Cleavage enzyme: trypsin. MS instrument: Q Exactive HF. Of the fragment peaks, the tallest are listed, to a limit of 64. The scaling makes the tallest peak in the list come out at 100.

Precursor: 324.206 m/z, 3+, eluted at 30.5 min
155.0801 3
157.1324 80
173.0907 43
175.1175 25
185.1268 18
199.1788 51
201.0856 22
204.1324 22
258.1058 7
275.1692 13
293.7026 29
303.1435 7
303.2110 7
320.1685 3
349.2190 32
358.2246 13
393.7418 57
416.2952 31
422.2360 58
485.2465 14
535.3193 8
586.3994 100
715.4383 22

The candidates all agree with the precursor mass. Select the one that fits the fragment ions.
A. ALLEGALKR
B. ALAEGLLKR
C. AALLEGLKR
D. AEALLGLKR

B, that is, ALAEGLLKR.

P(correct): 0.99
Explained peaks: 175.12 = y1 | 303.21 = y2 | 416.30 = y3 | 586.40 = y5 | 293.70 = y5(2+) | 715.44 = y6 | 358.22 = y6(2+) | 393.74 = y7(2+) | 185.13 = b2 | 349.22 = y6-H2O(2+) | 157.13 = a2 | 173.09 = internal-AE-CO | 201.09 = internal-AE | 258.11 = internal-AEG